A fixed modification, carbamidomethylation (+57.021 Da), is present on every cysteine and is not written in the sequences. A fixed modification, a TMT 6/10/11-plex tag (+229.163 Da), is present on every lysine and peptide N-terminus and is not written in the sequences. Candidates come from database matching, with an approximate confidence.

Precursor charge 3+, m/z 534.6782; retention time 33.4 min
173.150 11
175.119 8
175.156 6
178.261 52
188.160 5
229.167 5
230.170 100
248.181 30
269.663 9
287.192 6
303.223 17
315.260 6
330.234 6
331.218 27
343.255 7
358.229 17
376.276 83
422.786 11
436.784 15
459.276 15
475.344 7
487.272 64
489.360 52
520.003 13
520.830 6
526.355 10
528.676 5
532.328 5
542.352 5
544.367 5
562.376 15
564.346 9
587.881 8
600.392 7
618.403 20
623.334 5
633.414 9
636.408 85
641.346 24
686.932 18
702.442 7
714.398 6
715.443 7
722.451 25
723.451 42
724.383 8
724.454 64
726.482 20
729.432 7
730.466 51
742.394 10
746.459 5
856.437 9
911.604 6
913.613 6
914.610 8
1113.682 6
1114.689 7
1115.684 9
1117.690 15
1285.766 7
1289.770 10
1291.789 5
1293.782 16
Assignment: TPSKPASVK (99%)
Molecular formula: C64[13C]12H131N14[15N]3O19 | Calculated monoisotopic mass: 1601.0121 Da | Precursor mass error: +0.4 ppm | Share of listed intensity explained: 39% | Cleavages seen: 8 of 8 | Precursor neutral mass: 1601.013 Da
Peak annotations:
173.150 11 ?
175.119 8 ?
175.156 6 ?
178.261 52 ?
188.160 5 ?
229.167 5 ?
230.170 100 intact tag
248.181 30 ?
269.663 9 ?
287.192 6 ?
303.223 17 a1
315.260 6 ?
330.234 6 ?
331.218 27 b1
343.255 7 ?
358.229 17 ?
376.276 83 y1
422.786 11 ?
436.784 15 b4(2+)
459.276 15 ?
475.344 7 y2
487.272 64 ?
489.360 52 ?
520.003 13 ?
520.830 6 b6(2+)
526.355 10 int KPA
528.676 5 p-H2O(3+)
532.328 5 ?
542.352 5 int PSK
544.367 5 y6(2+)
562.376 15 y3
564.346 9 b7(2+)
587.881 8 y7(2+)
600.392 7 ?
618.403 20 ?
623.334 5 ?
633.414 9 y4
636.408 85 y8(2+)
641.346 24 ?
686.932 18 ?
702.442 7 ?
714.398 6 ?
715.443 7 ?
722.451 25 ?
723.451 42 ?
724.383 8 ?
724.454 64 ?
726.482 20 ?
729.432 7 ?
730.466 51 y5
742.394 10 ?
746.459 5 ?
856.437 9 ?
911.604 6 ?
913.613 6 ?
914.610 8 ?
1113.682 6 ?
1114.689 7 ?
1115.684 9 ?
1117.690 15 ?
1285.766 7 ?
1289.770 10 ?
1291.789 5 ?
1293.782 16 ?
Apparently also in the isolation window: QEPGTNQEIK, 3+, precursor 534.64. Ions: b2 487.27, y2 489.36, y3 618.40, b4 641.35, b5 742.39, y4 746.46, b6 856.44

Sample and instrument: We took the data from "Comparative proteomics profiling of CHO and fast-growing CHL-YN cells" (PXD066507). The biological source of the sample is Cricetulus griseus. Sample conditions: tmt channels: CHO-K1-IgG cells, CHL-YN-IgG cells, lung tissue (triplicates); fraction: 23. Digestion was done with trypsin. How were the spectra acquired? On Orbitrap Fusion Lumos, using HCD.